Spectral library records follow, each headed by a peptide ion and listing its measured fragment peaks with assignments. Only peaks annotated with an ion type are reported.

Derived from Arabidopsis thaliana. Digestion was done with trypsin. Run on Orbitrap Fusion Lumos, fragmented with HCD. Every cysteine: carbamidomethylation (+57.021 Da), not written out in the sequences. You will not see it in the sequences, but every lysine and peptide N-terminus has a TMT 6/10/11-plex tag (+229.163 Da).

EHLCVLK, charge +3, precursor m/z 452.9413
110.071	327	Imm-H
133.043	218	Imm-C(cam)
230.170	433	whole tag
248.639	166	b2^2+
305.182	85	b3^2+
331.218	65	a1
359.213	285	b1
376.276	802	y1
385.197	213	b4^2+
468.277	175	a2
489.361	784	y2
496.273	999	b2
581.361	89	a3
588.429	340	y3
609.357	304	b3
748.460	206	y4
769.389	69	b4
Confidence in the match: firm

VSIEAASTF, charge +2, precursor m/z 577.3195
120.081	731	Imm-F
166.086	234	y1
171.076	84	internal ST-H2O
189.087	104	internal ST
230.170	175	whole tag
249.123	92	y2-H2O
267.134	215	y2
329.239	112	b1
416.271	147	b2
529.356	282	b3
658.398	999	b4
729.435	892	b5
800.473	507	b6
869.494	352	b7-H2O
887.504	152	b7
Confidence in the match: firm

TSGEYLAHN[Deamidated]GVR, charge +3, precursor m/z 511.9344
110.071	293	Imm-H
136.076	523	Imm-Y
175.119	156	y1
209.103	48	internal AH
230.170	258	whole tag
292.151	411	y5^2+
327.670	104	y6^2+
331.209	564	y3
428.225	51	y4-H2O
429.209	75	y4-NH3
446.236	564	y4
475.271	113	b3
576.319	125	a4
583.295	364	y5
604.314	999	b4
654.332	403	y6
739.383	189	a5
767.378	829	b5
852.466	73	a6
880.461	334	b6
951.499	213	b7
Confidence in the match: firm